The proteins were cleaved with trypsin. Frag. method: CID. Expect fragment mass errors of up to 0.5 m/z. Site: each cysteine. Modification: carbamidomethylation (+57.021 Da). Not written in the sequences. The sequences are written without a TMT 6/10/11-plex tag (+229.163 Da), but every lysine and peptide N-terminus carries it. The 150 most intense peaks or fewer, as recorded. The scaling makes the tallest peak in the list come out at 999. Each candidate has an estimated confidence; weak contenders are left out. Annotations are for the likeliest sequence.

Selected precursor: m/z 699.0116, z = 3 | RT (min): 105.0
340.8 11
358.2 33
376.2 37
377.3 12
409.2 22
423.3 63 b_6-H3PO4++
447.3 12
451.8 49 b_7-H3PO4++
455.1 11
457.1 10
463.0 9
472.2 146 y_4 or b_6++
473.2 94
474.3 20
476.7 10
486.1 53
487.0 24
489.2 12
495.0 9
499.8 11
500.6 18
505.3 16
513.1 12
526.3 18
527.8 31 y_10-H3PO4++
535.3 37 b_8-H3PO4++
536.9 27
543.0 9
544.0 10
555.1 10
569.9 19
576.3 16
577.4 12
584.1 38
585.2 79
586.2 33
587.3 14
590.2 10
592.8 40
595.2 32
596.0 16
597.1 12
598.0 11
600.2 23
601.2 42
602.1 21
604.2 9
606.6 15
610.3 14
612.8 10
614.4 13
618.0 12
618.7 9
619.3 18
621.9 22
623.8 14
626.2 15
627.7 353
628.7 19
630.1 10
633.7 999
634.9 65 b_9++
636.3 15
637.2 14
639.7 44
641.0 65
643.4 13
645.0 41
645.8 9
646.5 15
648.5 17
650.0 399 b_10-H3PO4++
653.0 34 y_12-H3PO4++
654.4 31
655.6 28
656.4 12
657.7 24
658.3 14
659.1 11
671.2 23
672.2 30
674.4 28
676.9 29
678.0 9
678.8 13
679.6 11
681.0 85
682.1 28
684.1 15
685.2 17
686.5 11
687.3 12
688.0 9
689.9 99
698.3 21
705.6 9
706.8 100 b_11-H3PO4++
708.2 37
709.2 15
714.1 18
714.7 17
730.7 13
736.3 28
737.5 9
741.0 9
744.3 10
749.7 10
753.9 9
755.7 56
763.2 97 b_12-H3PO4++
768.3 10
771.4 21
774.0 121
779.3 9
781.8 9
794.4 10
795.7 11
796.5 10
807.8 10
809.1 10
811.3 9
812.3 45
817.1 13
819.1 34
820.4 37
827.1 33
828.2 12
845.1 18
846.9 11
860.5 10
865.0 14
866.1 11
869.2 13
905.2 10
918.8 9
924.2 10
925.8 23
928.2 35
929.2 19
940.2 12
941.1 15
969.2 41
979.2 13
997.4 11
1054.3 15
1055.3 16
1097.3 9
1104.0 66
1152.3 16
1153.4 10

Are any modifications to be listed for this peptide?
Yes. Reportable: phosphorylation on S4 and phosphorylation on S8.

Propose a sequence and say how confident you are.
1) QPAS[Phospho]LHGS[Phospho]TELLPLSR, high

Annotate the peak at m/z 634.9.
Assignment for m/z 634.9: b_9++, i.e. the first 9 residues (QPASLHGST), charge 2+.

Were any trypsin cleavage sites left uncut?
The peptide contains none.

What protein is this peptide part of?
Rab GTPase-binding effector protein 2 (Rabep2, Q91WG2), residues 173 to 188.

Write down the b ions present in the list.
b9.